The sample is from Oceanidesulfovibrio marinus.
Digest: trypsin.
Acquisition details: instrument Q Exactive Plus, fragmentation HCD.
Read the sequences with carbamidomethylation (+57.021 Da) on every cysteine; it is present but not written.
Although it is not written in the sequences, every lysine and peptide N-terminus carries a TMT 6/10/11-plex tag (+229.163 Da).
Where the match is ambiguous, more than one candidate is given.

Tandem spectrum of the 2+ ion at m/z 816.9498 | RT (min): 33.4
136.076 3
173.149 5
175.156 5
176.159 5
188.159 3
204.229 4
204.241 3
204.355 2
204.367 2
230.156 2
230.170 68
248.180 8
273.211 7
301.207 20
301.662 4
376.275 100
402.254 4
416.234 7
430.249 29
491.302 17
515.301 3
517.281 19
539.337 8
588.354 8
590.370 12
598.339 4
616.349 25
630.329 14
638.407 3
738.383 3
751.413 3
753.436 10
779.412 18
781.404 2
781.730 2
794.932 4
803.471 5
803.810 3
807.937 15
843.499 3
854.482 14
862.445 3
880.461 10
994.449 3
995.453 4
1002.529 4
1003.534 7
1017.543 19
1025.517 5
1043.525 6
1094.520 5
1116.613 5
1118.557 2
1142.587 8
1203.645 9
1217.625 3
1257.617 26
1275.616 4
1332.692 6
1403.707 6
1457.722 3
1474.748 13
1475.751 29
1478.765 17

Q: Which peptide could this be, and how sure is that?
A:
1. AESVYTYVDK - 0.99

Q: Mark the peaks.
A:
mz,ion
136.076,Imm-Y
230.170,whole tag
273.211,a1
301.207,b1
376.275,y1
402.254,a2
430.249,b2
491.302,y2
517.281,b3
588.354,a4
590.370,y3
598.339,b4-H2O
616.349,b4
751.413,a5
753.436,y4
779.412,b5
807.937,p-H2O^2
854.482,y5
862.445,b6-H2O
880.461,b6
1017.543,y6
1025.517,b7-H2O
1043.525,b7
1116.613,y7
1142.587,b8
1203.645,y8
1257.617,b9
1332.692,y9